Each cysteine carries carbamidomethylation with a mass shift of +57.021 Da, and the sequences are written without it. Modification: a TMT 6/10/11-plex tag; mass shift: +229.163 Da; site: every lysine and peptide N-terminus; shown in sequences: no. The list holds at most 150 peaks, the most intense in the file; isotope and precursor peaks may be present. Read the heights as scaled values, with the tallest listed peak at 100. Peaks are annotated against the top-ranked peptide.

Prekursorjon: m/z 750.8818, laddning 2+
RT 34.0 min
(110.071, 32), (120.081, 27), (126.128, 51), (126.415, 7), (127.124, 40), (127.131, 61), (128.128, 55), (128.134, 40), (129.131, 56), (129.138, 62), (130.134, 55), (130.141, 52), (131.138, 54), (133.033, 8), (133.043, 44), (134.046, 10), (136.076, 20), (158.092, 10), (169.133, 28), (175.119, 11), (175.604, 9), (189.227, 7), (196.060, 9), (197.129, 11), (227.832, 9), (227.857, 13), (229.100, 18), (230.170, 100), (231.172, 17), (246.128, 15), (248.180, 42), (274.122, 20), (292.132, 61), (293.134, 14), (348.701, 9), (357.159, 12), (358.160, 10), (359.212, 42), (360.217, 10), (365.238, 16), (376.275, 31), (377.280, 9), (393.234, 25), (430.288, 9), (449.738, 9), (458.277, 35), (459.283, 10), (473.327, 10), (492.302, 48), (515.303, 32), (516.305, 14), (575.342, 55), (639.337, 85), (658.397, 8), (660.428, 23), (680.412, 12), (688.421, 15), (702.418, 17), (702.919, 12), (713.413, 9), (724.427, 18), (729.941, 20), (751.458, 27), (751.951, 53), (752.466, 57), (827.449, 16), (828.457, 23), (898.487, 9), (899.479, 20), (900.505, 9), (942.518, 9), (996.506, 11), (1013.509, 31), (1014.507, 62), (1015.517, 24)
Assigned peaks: [(126.128, "reporter ion"), (127.124, "reporter ion"), (127.131, "reporter ion"), (128.128, "reporter ion"), (128.134, "reporter ion"), (129.131, "reporter ion"), (129.138, "reporter ion"), (130.134, "reporter ion"), (130.141, "reporter ion"), (131.138, "reporter ion"), (133.043, "Imm-C(cam)"), (134.046, "Imm-C(cam) iso1"), (230.170, "intact tag"), (231.172, "intact tag iso1"), (274.122, "y2-H2O"), (292.132, "y2"), (293.134, "y2 iso1"), (359.212, "b1"), (360.217, "b1 iso1"), (430.288, "a2"), (458.277, "b2"), (459.283, "b2 iso1"), (515.303, "b3"), (516.305, "b3 iso1"), (713.413, "b5"), (827.449, "b6"), (898.487, "b7"), (1013.509, "b8")]
Candidates, best first:
1. EVGPTNADPVCL, probability 0.99
PTMs: only the fixed ones
Chemical formula: C61[13C]4H106N15[15N]O22S
Precursor mass error: -0.2 ppm
Explained intensity: 50%
Bond coverage: 8 of 11
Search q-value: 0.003
Source protein: Ceruloplasmin (CP, P00450)
Neutral mass: 1499.749 Da
Cleavage: one end was not made by the enzyme
Order not shown by the fragments: P4-T5, P9-V10, C11-L12

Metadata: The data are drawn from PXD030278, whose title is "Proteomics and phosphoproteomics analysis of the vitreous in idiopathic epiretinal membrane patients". Organism(s): Homo sapiens. Sample conditions: material: vitreous humor. The proteins underwent trypsin digestion. Data were collected with HCD fragmentation on Orbitrap Exploris 480.